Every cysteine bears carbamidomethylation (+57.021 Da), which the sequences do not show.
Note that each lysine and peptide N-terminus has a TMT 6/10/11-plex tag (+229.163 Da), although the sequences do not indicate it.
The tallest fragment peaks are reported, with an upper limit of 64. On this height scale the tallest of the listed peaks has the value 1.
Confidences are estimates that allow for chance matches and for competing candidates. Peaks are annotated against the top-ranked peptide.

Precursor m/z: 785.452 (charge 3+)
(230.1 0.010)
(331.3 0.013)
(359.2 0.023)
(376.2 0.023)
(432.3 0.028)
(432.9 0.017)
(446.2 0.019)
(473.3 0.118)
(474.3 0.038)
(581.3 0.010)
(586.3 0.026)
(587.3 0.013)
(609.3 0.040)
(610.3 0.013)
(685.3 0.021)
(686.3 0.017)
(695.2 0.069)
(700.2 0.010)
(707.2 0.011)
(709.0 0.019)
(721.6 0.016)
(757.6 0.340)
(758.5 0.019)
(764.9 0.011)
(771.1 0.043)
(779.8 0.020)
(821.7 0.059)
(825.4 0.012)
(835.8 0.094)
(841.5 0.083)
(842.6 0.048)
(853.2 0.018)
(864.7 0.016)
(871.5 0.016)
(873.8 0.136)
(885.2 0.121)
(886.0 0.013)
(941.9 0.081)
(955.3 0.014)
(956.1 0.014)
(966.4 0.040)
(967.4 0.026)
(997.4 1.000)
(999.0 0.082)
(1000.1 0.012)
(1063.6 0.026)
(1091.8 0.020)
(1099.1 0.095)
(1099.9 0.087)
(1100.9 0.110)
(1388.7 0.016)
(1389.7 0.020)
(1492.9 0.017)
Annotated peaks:
- 359.2: b1
- 376.2: y1
- 473.3: y2
- 474.3: y2 isotope
- 586.3: y3
- 609.3: b3
- 610.3: b3 isotope
- 685.3: y4
- 695.2: y11^2+
- 757.6: b11^2+
- 835.8: b13^2+
- 841.5: y6
- 842.6: y6 isotope
- 873.8: y14^2+
- 885.2: b14^2+
- 941.9: b15^2+
- 966.4: b6
- 967.4: b6 isotope
- 999.0: y16^2+
- 1063.6: b7
- 1091.8: y8
- 1388.7: y11
Top candidate: ESYPFLPTVIDGVVLPK with a sodium ion in place of a proton (+21.982 Da) (unlocalised) (90%)
Protein match: Carboxylesterase 1D (Ces1d, Q8VCT4)
Location: 313-329

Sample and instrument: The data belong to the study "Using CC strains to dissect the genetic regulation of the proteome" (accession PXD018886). Species of origin: Mus musculus. Recorded for this sample: material: liver; strain: Collaborative Cross inbred strains (mixed); mixed: 10 Collaborative Cross mice of both sexes plus pooled reference channel. Protease used: trypsin. Instrument = Orbitrap Fusion Lumos; fragmentation = CID. Expect fragment mass errors of up to 0.5 m/z.